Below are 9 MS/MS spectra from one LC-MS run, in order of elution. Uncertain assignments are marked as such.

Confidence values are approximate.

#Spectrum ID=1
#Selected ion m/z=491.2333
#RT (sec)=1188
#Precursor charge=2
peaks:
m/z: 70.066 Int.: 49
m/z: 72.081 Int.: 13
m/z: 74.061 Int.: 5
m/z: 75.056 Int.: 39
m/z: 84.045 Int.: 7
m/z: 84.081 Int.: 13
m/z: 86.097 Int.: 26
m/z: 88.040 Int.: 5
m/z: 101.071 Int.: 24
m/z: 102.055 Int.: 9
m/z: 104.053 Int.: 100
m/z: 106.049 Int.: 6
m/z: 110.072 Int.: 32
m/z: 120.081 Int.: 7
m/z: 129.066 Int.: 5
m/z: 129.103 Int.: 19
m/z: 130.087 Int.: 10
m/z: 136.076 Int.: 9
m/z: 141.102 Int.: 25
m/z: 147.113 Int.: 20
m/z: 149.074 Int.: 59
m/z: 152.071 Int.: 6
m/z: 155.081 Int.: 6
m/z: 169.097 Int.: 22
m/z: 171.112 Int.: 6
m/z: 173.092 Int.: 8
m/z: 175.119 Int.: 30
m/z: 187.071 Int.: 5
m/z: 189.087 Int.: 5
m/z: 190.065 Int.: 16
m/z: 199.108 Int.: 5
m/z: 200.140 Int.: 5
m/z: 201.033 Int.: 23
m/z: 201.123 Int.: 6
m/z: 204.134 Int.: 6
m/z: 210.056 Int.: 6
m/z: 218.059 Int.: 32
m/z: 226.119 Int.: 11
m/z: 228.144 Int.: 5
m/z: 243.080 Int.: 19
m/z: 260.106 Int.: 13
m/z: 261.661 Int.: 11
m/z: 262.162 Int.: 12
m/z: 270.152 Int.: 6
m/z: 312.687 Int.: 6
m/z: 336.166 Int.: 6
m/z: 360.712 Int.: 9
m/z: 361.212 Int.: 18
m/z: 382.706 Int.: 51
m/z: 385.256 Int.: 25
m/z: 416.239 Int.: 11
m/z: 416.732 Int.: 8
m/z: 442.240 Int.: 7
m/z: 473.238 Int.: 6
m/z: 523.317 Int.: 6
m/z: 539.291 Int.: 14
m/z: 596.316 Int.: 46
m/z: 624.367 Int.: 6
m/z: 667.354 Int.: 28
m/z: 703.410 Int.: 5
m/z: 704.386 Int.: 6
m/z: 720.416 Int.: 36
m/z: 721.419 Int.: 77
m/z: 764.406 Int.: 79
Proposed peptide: GC(cam)PAGPP(ox)GPR 0.70 or something unlisted 0.30
Assigned peaks: 70.066 imm(P), 175.119 y1, 190.065 a2, 218.059 b2, 226.119 int PAG, 270.152 y5^2, 382.706 y8^2, 442.240 y4, 539.291 y5, 596.316 y6, 667.354 y7, 764.406 y8

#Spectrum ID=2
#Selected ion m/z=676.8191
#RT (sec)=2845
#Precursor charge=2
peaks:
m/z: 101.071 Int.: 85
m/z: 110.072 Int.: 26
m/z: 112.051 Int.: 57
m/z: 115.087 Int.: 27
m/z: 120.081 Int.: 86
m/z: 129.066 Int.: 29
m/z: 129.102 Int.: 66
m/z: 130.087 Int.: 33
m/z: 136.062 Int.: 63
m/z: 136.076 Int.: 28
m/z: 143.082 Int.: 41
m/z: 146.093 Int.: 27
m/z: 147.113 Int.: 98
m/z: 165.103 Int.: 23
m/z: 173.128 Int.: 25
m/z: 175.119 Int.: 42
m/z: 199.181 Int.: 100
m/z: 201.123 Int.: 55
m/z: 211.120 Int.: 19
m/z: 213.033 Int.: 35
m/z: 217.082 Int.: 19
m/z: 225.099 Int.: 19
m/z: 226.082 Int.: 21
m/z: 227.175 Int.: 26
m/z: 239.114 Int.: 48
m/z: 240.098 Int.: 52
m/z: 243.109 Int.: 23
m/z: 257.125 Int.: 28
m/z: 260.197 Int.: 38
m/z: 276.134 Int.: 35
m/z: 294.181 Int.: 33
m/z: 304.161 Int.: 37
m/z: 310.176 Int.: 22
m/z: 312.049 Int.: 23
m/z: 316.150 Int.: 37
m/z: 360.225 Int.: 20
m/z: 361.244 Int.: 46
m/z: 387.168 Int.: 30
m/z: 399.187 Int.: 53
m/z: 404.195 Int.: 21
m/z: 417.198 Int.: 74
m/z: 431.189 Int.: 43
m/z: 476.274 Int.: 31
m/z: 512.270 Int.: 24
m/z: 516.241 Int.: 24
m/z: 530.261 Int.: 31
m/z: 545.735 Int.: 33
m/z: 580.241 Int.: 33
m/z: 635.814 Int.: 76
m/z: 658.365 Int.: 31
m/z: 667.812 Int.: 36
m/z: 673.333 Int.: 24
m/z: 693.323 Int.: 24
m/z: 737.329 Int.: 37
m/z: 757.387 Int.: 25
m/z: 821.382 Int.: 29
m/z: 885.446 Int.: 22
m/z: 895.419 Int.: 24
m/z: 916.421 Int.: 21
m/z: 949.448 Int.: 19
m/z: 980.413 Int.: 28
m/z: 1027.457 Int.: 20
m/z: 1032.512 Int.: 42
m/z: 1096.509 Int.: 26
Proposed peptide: QQFQQIM(ox)EER 0.90
Theoretical neutral mass: 1351.6190 Da
Assigned peaks: 101.071 a1, 120.081 imm(F), 175.119 y1, 239.114 b2-H2O, 240.098 b2-NH3, 257.125 b2, 304.161 y2, 387.168 b3-NH3, 404.195 b3, 516.241 y4-CH4SO, 580.241 y4, 667.812 precursor-H2O^2, 693.323 y5, 757.387 y6-CH4SO, 821.382 y6, 885.446 y7-CH4SO, 949.448 y7, 1032.512 y8-CH4SO, 1096.509 y8

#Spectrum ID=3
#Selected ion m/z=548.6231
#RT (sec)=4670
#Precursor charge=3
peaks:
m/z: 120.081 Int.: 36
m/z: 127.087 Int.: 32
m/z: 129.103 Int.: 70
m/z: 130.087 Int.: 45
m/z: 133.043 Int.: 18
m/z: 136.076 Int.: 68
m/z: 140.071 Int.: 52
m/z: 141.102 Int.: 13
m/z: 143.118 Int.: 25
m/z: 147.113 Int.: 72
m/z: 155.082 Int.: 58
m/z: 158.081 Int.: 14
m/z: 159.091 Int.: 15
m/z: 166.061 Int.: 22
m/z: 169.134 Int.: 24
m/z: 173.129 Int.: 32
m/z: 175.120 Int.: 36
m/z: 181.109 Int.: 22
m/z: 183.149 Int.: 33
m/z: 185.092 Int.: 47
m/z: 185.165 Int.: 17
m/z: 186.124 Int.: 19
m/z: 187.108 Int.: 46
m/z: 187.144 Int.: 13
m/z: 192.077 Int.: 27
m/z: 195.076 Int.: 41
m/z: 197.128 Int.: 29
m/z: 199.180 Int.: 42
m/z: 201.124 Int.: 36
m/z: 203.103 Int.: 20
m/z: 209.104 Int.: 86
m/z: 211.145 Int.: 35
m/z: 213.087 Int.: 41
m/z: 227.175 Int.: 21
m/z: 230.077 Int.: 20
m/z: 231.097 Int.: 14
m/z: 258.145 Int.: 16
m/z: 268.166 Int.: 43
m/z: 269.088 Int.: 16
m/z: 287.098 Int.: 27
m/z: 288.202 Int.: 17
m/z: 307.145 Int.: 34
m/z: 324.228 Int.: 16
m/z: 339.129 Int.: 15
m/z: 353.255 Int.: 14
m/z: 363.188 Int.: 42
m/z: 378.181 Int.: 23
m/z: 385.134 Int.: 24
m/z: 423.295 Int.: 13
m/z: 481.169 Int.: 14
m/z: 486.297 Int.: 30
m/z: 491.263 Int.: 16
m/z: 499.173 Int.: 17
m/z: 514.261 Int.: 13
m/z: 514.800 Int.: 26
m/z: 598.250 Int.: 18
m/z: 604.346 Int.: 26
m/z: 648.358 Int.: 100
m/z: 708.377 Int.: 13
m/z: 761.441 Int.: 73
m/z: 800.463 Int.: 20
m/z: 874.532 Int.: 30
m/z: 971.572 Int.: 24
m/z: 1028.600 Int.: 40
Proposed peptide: ETGDNVGPLIVK(cm)SEK 0.75 or something unlisted 0.25
Assigned peaks: 129.103 y1-H2O, 130.087 y1-NH3, 147.113 y1, 203.103 a2, 213.087 b2-H2O, 231.097 b2, 258.145 y2-H2O, 268.166 int GPL, 287.098 int GDN, 324.228 int PLI, 363.188 y3, 385.134 b4-H2O, 423.295 int PLIV, 486.297 y8^2, 499.173 b5-H2O, 514.800 y9^2, 598.250 b6-H2O, 648.358 y5, 761.441 y6, 874.532 y7, 971.572 y8, 1028.600 y9

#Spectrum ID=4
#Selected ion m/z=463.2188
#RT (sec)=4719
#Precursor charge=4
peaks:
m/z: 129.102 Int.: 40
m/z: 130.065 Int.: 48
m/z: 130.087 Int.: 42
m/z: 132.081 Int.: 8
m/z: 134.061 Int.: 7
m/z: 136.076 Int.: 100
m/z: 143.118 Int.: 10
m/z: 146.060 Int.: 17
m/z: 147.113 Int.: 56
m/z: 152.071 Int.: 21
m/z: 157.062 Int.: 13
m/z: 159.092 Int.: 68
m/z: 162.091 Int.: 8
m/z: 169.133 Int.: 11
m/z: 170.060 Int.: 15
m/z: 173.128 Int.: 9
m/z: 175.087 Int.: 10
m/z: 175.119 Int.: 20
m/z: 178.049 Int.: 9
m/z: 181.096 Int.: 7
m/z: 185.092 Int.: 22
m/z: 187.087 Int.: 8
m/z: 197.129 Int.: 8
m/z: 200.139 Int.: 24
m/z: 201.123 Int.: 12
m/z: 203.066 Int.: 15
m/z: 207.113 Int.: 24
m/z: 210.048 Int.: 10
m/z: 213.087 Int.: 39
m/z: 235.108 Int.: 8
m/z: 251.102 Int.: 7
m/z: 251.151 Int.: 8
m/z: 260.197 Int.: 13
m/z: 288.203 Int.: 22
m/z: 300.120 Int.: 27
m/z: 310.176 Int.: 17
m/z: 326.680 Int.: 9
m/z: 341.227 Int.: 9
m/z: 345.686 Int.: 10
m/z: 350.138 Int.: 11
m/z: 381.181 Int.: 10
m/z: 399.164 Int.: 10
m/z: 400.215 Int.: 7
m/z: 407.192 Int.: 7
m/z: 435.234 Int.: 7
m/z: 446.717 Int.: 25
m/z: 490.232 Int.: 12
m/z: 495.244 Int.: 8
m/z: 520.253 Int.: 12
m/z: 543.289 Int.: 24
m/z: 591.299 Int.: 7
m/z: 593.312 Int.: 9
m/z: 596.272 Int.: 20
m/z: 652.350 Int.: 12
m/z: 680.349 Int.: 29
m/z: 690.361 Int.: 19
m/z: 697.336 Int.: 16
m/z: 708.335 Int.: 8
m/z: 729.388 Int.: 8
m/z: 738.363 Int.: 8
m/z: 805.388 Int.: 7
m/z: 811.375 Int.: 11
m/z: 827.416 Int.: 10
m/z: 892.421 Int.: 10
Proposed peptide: FSDALRHPDSPDW(ox)YK 0.30 or FSDALRHPDSP(ox)DWYK 0.10 or FSDALRHP(ox)DSPDWYK 0.10 or something unlisted 0.50
Assigned peaks, assuming the first: 129.102 y1-H2O, 130.087 y1-NH3, 136.076 imm(Y), 147.113 y1, 159.092 imm(W), 207.113 a2, 235.108 b2, 300.120 int PDS, 310.176 y2, 345.686 b6^2, 350.138 b3, 520.253 b9^2, 690.361 b6, 811.375 y6, 827.416 b7

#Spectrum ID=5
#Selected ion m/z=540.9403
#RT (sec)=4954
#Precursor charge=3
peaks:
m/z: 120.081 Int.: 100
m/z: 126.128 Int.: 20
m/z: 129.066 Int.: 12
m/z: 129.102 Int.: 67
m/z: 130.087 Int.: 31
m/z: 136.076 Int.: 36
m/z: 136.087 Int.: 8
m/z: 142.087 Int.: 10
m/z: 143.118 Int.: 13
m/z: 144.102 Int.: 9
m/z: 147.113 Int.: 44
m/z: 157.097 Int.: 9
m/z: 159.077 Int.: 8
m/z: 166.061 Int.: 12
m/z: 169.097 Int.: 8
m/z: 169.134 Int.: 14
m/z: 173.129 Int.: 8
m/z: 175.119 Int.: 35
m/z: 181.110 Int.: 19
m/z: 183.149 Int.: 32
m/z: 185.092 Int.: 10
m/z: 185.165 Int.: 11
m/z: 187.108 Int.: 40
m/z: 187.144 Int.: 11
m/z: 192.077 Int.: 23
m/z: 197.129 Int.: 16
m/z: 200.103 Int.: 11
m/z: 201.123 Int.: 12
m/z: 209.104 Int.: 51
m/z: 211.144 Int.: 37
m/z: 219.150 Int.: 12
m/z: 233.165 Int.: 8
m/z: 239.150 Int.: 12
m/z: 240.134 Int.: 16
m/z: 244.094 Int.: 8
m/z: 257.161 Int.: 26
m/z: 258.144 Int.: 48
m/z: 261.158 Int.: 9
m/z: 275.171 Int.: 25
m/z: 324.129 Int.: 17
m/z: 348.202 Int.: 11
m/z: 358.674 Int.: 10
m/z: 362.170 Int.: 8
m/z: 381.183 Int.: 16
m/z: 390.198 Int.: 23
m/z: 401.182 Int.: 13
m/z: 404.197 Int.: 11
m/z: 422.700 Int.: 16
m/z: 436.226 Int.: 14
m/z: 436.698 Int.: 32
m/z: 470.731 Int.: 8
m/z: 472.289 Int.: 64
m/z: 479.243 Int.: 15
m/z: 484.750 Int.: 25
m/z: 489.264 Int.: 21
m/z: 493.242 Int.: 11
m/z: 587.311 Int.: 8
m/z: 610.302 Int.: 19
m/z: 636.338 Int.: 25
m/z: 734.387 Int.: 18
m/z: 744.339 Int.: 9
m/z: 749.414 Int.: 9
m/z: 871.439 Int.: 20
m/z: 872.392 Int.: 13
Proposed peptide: AHDSK(cm)FQIFVDQK 0.70 or something unlisted 0.30
Assigned peaks: 120.081 imm(F), 129.102 y1-H2O, 130.087 y1-NH3, 147.113 y1, 181.110 a2, 209.104 b2, 257.161 y2-H2O, 258.144 y2-NH3, 275.171 y2, 324.129 b3, 362.170 int FVD, 390.198 y3, 436.698 b7^2, 489.264 y4, 493.242 b8^2, 636.338 y5, 744.339 b6, 749.414 y6, 872.392 b7

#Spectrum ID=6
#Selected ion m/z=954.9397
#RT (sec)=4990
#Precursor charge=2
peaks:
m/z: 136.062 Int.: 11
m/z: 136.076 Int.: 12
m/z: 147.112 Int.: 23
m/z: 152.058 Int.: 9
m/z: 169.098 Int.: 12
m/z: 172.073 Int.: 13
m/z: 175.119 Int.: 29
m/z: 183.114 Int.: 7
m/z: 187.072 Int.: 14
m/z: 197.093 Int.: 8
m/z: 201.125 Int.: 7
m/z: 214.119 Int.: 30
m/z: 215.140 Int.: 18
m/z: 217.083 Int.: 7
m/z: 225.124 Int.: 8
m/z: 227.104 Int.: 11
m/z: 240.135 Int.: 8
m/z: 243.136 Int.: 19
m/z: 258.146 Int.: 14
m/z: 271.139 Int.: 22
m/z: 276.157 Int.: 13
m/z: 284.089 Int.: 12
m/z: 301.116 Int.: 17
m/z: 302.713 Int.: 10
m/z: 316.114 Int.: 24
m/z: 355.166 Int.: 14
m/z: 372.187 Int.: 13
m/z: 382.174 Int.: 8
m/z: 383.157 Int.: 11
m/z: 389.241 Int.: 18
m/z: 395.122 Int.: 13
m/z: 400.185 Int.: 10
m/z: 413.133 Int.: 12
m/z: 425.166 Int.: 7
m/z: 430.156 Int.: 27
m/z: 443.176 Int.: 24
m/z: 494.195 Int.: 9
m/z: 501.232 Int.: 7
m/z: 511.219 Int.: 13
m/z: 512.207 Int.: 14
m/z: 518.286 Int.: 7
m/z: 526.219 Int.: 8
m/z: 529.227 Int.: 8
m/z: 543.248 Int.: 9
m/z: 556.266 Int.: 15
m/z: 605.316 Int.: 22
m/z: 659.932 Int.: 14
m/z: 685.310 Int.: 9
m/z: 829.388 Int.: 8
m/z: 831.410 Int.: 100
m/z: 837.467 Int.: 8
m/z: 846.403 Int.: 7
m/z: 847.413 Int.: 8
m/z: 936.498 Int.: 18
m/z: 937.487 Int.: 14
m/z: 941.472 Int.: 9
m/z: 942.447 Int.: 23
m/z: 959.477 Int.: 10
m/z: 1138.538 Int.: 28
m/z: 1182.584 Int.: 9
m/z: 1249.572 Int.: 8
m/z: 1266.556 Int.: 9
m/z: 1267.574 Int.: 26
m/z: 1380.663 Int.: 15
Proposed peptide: no peptide assigned

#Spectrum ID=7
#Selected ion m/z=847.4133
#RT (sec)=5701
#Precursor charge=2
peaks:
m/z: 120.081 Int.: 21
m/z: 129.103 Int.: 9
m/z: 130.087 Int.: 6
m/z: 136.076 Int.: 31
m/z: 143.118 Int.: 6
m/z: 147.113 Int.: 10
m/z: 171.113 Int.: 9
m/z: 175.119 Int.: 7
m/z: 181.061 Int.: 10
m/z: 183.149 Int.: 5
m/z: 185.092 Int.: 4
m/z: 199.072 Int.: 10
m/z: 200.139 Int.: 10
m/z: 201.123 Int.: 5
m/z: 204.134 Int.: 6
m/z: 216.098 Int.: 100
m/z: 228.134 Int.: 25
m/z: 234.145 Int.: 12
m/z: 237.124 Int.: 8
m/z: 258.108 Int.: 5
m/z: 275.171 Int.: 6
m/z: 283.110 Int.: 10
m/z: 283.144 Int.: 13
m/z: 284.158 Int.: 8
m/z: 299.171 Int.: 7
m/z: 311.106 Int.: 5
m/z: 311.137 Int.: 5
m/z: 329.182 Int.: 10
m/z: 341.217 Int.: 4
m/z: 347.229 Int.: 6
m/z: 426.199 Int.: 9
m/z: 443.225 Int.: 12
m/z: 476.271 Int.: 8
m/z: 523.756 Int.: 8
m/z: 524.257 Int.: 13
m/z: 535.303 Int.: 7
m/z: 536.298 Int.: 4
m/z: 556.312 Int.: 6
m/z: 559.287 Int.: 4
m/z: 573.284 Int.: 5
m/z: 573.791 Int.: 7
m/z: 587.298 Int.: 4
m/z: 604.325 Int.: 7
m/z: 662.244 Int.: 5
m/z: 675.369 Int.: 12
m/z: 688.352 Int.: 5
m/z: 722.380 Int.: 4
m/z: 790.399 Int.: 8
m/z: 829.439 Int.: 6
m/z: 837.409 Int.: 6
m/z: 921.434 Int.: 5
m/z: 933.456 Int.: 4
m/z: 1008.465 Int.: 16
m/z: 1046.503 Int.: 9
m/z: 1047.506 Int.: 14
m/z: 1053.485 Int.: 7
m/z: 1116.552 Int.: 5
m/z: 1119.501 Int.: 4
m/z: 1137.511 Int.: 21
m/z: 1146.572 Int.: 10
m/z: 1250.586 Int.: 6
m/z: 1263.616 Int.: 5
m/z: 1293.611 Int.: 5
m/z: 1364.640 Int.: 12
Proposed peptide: SQINIESMDAQEISK via the M+1 peak 0.99
Theoretical neutral mass: 1691.8036 Da
Assigned peaks: 129.103 y1-H2O, 130.087 y1-NH3, 147.113 y1, 199.072 b2-NH3, 200.139 int IN-CO, 201.123 int IS, 216.098 b2, 228.134 int IN, 234.145 y2, 258.108 int QE, 329.182 b3, 341.217 int INI, 347.229 y3, 426.199 b4-NH3, 443.225 b4, 476.271 y4, 556.312 b5, 587.298 y5-NH3, 604.325 y5, 675.369 y6, 790.399 y7, 921.434 y8, 1008.465 y9, 1119.501 y10-H2O, 1137.511 y10, 1250.586 y11, 1364.640 y12

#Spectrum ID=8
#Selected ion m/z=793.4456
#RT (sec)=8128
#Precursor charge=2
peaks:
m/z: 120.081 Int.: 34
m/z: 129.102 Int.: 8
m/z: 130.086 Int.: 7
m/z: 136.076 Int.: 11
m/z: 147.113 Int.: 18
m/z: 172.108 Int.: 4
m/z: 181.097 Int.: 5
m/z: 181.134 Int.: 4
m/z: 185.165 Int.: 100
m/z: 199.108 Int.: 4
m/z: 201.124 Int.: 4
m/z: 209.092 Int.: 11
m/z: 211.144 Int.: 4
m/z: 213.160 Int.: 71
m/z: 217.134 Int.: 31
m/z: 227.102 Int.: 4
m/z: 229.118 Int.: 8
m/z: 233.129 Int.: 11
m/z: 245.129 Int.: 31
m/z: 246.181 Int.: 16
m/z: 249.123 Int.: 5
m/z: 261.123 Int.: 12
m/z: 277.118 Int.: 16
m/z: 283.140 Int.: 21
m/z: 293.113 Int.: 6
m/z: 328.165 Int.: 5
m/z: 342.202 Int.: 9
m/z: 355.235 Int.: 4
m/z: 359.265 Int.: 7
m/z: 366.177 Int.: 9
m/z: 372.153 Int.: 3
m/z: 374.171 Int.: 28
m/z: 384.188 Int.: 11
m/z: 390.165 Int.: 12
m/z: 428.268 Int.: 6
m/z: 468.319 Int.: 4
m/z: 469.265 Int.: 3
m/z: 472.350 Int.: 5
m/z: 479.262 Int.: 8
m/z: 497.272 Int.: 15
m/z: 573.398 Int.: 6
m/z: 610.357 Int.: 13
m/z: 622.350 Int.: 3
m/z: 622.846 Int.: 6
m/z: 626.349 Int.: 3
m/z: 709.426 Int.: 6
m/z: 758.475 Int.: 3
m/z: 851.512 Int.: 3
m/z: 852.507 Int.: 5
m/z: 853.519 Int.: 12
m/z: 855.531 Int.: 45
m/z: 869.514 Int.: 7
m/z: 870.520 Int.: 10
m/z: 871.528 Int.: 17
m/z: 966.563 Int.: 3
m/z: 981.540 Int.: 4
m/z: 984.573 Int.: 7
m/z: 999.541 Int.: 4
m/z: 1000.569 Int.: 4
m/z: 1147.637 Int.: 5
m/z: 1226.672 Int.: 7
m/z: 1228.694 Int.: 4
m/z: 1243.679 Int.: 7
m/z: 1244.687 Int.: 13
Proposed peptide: no reliable match

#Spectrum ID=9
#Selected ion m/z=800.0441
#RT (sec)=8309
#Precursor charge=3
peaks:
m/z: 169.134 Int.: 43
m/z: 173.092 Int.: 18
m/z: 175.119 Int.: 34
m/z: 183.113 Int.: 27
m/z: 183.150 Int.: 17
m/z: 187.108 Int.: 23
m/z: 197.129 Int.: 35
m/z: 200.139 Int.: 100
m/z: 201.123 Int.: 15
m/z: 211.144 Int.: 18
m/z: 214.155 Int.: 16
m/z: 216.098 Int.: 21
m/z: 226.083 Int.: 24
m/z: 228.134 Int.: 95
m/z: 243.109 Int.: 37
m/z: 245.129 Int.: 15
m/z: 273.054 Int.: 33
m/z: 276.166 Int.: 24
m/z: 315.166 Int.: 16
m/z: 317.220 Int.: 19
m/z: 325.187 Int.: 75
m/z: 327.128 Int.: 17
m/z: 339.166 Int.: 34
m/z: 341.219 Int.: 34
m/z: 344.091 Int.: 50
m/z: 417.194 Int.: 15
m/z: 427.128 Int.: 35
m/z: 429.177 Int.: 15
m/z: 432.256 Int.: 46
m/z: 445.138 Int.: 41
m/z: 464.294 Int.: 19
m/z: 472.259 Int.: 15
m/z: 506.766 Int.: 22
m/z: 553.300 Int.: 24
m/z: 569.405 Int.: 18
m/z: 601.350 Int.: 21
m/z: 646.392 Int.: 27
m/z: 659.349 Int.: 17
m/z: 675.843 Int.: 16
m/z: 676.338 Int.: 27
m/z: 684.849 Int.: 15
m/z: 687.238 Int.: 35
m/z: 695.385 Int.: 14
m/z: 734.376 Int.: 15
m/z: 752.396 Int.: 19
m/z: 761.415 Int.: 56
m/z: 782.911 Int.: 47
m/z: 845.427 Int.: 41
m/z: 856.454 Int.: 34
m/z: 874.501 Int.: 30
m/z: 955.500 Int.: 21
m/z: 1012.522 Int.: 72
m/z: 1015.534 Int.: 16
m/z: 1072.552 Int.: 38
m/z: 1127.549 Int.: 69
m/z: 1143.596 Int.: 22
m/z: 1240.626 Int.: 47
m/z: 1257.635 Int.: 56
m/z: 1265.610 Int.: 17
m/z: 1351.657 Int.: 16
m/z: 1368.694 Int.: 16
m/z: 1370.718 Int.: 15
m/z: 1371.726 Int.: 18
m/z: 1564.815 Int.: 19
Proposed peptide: C(pyrocam)EATNQFPVQIDGPEQHFAVK 0.75 or something unlisted 0.25
Assigned peaks: 273.054 b2, 317.220 y3, 325.187 int PVQ, 341.219 int VQI, 344.091 b3, 427.128 b4-H2O, 445.138 b4, 464.294 y4, 472.259 int QFPV, 506.766 y9^2, 553.300 int PVQID, 601.350 y5, 675.843 y12-H2O^2, 676.338 y12-NH3^2, 684.849 y12^2, 687.238 b6, 734.376 y13^2, 782.911 y14^2, 856.454 y15^2, 955.500 y8, 1012.522 y9, 1127.549 y10, 1240.626 y11, 1351.657 y12-NH3, 1368.694 y12, 1564.815 y14

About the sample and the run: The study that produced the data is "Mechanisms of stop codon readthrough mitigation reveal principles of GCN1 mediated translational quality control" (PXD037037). Species in the dataset: Caenorhabditis elegans and Homo sapiens. Proteins were proteolysed with trypsin. Acquired on Q Exactive HF with HCD.